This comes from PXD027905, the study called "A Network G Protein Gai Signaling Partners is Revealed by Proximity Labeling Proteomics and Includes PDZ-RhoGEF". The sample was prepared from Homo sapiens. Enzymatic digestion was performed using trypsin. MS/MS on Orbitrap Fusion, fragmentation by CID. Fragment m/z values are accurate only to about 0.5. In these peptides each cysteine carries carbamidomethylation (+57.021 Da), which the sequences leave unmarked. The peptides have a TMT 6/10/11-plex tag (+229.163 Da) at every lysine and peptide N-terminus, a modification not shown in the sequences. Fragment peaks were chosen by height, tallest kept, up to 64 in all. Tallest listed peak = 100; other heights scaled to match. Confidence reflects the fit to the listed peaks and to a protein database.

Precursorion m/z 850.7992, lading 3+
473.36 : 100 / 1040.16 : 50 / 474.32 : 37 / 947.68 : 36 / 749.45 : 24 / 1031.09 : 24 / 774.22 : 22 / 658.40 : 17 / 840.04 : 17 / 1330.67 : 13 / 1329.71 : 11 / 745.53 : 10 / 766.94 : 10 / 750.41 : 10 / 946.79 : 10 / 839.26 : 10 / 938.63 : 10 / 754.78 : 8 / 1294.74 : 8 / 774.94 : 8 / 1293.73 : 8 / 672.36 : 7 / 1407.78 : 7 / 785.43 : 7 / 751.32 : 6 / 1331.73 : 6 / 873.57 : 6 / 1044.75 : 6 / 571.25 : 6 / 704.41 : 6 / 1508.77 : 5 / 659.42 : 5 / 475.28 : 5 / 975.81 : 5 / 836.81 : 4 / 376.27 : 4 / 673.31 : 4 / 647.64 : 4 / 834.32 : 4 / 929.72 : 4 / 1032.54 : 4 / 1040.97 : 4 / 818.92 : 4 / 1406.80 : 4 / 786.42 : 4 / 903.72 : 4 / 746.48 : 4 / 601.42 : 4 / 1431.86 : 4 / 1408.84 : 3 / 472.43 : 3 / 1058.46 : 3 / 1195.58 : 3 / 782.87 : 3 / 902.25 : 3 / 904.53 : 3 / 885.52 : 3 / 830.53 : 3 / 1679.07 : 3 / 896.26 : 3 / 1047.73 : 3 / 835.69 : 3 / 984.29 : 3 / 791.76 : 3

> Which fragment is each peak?
* 376.27 = y1
* 473.36 = y2
* 601.42 = y3
* 658.40 = y4
* 745.53 = y5
* 873.57 = y6
* 749.45 = b5
* 1293.73 = b10
* 1406.80 = b11
* 754.78 = b12 2+
* 782.87 = b13 2+
* 839.26 = b14 2+
* 946.79 = b16 2+
* 885.52 = b7-H2O
* 774.22 = b13-H2O 2+
* 830.53 = b14-H2O 2+
* 474.32 = y2 isotope
* 659.42 = y4 isotope
* 746.48 = y5 isotope
* 750.41 = b5 isotope

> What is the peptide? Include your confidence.
ESTTTPGQYVLTGLQSGQPK [firm, 99%]